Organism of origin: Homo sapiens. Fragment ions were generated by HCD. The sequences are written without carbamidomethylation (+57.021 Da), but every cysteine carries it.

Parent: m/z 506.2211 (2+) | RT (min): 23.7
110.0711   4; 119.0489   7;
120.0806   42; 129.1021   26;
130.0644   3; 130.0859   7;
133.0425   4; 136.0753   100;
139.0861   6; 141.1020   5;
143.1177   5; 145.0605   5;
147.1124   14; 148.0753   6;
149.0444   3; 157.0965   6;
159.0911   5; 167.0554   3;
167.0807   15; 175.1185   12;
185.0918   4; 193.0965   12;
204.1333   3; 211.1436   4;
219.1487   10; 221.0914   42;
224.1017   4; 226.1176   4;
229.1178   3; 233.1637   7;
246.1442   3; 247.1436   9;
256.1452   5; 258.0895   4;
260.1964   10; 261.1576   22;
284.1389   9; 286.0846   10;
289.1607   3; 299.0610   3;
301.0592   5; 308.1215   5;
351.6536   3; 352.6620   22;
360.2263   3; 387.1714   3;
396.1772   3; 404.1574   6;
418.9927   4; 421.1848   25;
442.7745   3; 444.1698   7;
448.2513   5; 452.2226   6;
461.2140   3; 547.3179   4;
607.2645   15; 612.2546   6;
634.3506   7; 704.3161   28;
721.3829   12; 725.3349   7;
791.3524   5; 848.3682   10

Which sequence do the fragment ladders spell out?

For the precursor at m/z 506.2211 in charge state 2+, the neutral mass is 1010.428 Da.

y series from the C-terminal end, starting value H2O + H+ (19.018):
y1 147.1124: +128.0946 = K
y2 261.1576: +114.0452 = N
y3 421.1848: +160.0272 = C(+57.02)
y4 607.2645: +186.0797 = W
y5 704.3161: +97.0516 = P
y6 791.3524: +87.0363 = S
y7 848.3682: +57.0158 = G
Delta mass, final y ion to intact peptide (MH+): 163.07 = Y

Stepping through the b ions from the N-terminus, beginning from a proton (1.007):
b2 221.0914: +220.0841 = maybe G + Y; order not shown
b3 308.1215: +87.0301 = S

This spectrum was matched to YGSPWCNK, which has a computed mass of 1010.428 Da.

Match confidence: 99%
Fragment ions:
ion	m/z
y1	147.1124
y2	261.1576
y3	421.1848
y4	607.2645
y5	704.3161
y5(2+)	352.6620
y6	791.3524
y6(2+)	396.1772
y7	848.3682
b2	221.0914
b3	308.1215
y1-H2O	129.1021
y1-NH3	130.0859
y3-NH3	404.1574
a2	193.0965
GS internal	145.0605
SP-CO internal	157.0965
SP-H2O internal	167.0807
SP internal	185.0918
PW-CO internal	256.1452
PW internal	284.1389
PWC internal	444.1698
Imm-C(cam)	133.0425
Imm-Y	136.0753
Imm-W	159.0911